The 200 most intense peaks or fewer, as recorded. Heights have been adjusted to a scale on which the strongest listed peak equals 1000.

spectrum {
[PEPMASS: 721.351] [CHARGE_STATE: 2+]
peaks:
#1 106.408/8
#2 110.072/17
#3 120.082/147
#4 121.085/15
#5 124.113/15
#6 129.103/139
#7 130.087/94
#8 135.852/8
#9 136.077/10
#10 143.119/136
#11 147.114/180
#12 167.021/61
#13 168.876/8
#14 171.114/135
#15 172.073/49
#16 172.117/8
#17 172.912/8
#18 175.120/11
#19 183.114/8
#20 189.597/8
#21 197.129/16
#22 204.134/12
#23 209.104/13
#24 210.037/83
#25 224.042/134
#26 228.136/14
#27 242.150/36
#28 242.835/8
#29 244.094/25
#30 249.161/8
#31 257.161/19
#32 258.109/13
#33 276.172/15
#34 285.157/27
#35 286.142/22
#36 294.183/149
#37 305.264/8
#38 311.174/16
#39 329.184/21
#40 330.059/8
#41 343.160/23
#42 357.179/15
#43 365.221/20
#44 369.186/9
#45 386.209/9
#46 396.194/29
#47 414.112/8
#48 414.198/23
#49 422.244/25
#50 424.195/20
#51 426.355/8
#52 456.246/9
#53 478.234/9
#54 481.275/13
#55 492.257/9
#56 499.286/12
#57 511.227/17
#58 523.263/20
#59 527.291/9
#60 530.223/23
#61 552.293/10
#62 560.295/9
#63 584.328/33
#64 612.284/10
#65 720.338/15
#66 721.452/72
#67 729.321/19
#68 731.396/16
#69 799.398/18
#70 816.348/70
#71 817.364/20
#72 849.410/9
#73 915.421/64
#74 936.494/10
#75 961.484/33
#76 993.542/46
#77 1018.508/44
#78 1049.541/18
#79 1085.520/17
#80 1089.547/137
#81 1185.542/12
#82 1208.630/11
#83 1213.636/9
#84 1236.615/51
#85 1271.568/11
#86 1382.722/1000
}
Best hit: GLADGLVSGAAHSTAD
Probability correct: 0.99
Other candidates: n/a
Mods: none | Bond coverage: 9 of 15 | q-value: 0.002 | Order not fixed by the main ion series: G1-L2, G9-A11, S13-D16
Peaks accounted for: 110.07 Imm-H; 143.12 a2; 171.11 b2; 172.12 b2 13C; 242.15 b3; 329.18 a4; 357.18 b4; 396.19 b5-H2O; 414.20 b5; 499.29 a6; 527.29 b6; 530.22 y5; 729.32 y8; 816.35 y9; 915.42 y10; 1049.54 b12; 1085.52 y12; 1271.57 y14

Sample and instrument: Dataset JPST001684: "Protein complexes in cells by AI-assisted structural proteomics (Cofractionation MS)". This sample is of Bacillus subtilis subsp. subtilis str. 168 origin. Sample details: strain: 168. The protease here was trypsin. Measurements were performed with Q Exactive as the instrument.